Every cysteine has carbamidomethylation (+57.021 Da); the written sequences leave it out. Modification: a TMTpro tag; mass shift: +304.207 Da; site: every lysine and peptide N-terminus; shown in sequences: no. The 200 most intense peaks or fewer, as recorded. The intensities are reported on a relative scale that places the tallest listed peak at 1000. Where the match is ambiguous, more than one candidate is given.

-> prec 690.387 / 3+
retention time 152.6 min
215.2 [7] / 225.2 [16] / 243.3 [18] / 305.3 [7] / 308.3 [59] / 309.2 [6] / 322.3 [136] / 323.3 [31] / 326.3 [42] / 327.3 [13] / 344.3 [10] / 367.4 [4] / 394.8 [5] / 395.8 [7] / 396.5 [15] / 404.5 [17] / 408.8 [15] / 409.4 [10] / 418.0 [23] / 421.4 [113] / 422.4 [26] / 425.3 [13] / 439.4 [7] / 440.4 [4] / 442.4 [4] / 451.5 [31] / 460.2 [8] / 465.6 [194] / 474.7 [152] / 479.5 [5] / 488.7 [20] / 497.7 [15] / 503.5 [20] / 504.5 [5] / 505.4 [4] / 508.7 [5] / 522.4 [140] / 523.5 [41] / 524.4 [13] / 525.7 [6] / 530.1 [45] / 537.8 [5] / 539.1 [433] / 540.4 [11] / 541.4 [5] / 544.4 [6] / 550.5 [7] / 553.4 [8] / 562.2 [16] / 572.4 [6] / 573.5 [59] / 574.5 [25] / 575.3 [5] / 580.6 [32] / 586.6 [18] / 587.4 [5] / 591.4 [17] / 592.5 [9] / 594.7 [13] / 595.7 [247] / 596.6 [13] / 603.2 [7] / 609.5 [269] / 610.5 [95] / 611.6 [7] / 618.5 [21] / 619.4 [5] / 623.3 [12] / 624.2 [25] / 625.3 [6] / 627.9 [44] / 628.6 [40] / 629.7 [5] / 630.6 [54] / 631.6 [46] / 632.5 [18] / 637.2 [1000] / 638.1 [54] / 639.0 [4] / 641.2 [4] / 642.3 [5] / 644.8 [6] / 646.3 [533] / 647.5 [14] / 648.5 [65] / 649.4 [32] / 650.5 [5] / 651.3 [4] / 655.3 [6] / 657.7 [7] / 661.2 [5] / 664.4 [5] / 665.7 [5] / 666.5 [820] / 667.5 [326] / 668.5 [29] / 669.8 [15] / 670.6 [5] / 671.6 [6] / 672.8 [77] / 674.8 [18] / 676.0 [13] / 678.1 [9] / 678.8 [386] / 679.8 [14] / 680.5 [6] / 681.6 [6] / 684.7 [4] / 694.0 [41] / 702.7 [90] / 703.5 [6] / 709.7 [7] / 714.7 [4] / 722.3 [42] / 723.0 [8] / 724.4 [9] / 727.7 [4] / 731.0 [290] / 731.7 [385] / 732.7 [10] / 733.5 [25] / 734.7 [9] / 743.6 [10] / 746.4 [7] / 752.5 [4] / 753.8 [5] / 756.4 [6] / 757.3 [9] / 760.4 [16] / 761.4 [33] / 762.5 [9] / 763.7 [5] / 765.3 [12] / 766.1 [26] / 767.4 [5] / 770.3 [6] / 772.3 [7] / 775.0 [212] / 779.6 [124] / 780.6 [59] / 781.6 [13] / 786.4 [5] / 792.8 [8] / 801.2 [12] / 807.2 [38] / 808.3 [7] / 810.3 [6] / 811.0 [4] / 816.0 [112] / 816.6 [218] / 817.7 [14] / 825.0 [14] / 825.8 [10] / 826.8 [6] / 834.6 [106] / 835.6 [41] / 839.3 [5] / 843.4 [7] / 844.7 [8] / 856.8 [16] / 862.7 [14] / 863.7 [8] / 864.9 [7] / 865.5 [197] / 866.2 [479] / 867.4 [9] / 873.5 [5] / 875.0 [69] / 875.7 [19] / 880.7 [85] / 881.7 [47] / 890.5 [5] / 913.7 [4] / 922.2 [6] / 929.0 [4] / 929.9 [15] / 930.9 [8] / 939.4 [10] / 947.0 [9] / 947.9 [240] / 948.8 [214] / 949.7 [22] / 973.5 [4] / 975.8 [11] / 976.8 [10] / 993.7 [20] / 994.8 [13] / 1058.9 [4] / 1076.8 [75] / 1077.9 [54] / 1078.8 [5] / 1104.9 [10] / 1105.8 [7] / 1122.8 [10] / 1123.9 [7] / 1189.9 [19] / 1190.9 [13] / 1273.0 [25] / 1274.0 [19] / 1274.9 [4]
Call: VVDDTLELTLGSTVFR 0.99
Modified residues: only the fixed ones; Molecular formula: C86[13C]7H154N20[15N]2O30; Calculated mass: 2068.1377 Da; Share of listed intensity explained: 56%; Bond coverage: 11 of 15; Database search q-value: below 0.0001; From protein: A-kinase anchor protein 11 (AKAP11, Q9UKA4); Measured neutral mass: 2068.139 Da; Order not shown by the fragments: V1-D4, F15-R16
Ions assigned: 322.3 (y_2), 421.4 (y_3), 422.4 (y_3+i), 474.7 (b_6^2), 522.4 (y_4), 523.5 (y_4+i), 539.1 (b_7^2), 595.7 (b_8^2), 609.5 (y_5), 610.5 (y_5+i), 637.2 (b_9-H2O^2), 646.3 (b_9^2), 648.5 (y_6-H2O), 666.5 (y_6), 667.5 (y_6+i), 702.7 (b_10^2), 731.0 (b_11^2), 733.5 (b_4), 734.7 (b_4+i), 779.6 (y_7), 780.6 (y_7+i), 816.0 (b_13-H2O^2), 834.6 (b_5), 835.6 (b_5+i), 865.5 (b_14-H2O^2), 880.7 (y_8), 881.7 (y_8+i), 993.7 (y_9), 994.8 (y_9+i), 1076.8 (b_7), 1077.9 (b_7+i)

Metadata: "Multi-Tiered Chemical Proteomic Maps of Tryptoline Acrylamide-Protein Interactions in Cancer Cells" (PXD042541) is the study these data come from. The sample analysed here came from Homo sapiens. Sample details: strain: Ramos; material: cells. Peptides were generated by digestion with trypsin. The fragments were produced by CID. The fragment scans are low resolution (about ±0.5 m/z).